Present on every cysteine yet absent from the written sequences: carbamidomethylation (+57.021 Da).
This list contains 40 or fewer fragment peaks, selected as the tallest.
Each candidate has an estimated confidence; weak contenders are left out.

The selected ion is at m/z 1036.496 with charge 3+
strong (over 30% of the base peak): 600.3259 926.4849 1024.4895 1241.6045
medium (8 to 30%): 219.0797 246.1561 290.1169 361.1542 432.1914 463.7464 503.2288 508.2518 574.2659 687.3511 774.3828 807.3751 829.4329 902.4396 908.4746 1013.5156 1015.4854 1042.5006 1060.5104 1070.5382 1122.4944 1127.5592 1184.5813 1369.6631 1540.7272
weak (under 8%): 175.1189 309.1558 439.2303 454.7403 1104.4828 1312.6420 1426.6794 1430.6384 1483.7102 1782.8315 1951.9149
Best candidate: M[Oxidation]AAAAAALSGAGTPPAGGGAGGGGAGGGGSPPGGW[Oxidation]AVAR, 40% / M[Oxidation]AAAAAALSGAGTPPAGGGAGGGGAGGGGSPP[Oxidation]GGWAVAR, 30% / another sequence or form, 30%
Precursor neutral mass: 3106.466 Da
Interpreted peaks (best match): 175.1189: y1, 246.1561: y2, 829.4329: y8, 926.4849: y9, 463.7464: y9++, 1013.5156: y10, 1070.5382: y11, 1127.5592: y12, 1184.5813: y13, 1241.6045: y14, 1312.6420: y15, 1369.6631: y16, 1426.6794: y17, 1483.7102: y18, 1540.7272: y19, 1782.8315: y23, 1024.4895: y26++, 219.0797: b2, 290.1169: b3, 361.1542: b4, 432.1914: b5, 503.2288: b6, 574.2659: b7, 687.3511: b8, 774.3828: b9, 902.4396: b11, 1060.5104: b13, 1015.4854: y26-H2O++, 439.2303: b6-CH4SO, 1042.5006: b13-H2O, 309.1558: PPGG internal

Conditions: Sampled organism(s): Homo sapiens. Recorded for this sample: material: immunoprecipitated FOXK2 protein; extract: FOXK2 immunoprecipitation, S-Trap digest. Enzymatic digestion was performed using trypsin. Instrument = Orbitrap Fusion Lumos; fragmentation = HCD.